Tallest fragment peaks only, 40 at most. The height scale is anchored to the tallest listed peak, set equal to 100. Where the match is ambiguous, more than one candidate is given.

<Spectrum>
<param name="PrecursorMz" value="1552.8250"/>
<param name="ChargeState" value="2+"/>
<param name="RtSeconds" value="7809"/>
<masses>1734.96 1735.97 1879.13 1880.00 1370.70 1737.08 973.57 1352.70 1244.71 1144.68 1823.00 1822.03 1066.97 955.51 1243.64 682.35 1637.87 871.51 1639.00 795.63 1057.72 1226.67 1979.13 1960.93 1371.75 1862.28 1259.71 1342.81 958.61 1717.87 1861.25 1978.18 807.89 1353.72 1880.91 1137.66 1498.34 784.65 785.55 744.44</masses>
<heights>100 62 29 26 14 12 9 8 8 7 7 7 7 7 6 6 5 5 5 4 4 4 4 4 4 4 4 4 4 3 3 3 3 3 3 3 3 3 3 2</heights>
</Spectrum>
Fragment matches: 784.65 y8, 871.51 y9 +S, 958.61 y10 +S, 1144.68 y11 +W, 1243.64 y12 +V, 1637.87 y16, 1734.96 y17 +P, 1822.03 y18 +S, 1879.13 y19 +G, 1978.18 y20 +V, 1259.71 y25²⁺, 973.57 b9, 1370.70 b14, 1717.87 y17-NH3, 1057.72 y22-H2O²⁺, 1137.66 y23-H2O²⁺, 682.35 b7-H2O, 795.63 b8-H2O, 955.51 b9-H2O, 1352.70 b14-H2O, 1371.75 b14+i, 1639.00 y16+i, 1735.97 y17+i, 1823.00 y18+i, 1880.00 y19+i, 1979.13 y20+i
Proposed peptides:
#1 EGSSLLLLC(+57.02)PGVGSPPPTVVWSSPDVVGAVK [probable]
PTMs: carbamidomethylation on C9 | Monoisotopic mass: 3103.6264 Da | Explained intensity: 85% | From protein: Interference hedgehog (ihog, Q9VM64) | Neutral mass: 3103.635 Da | Order not shown by the fragments: E1-L6, L7-C9, P10-G11, P16-V19, P24-K31

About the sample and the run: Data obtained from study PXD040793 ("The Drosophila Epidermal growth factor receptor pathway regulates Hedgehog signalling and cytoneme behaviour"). Sample organism: Drosophila melanogaster. Experimental condition: material: whole larvae; genotype: act-Gal4, Gal80ts > UAS-Ihog-RFP; treatment: RFP-Trap pull-down of Ihog-RFP; time: 18 h transgene expression; extract: RFP-Trap immunoprecipitate. Proteins were digested with trypsin. Acquisition: CID on LTQ Orbitrap Velos. The fragment scans are low resolution (about ±0.5 m/z).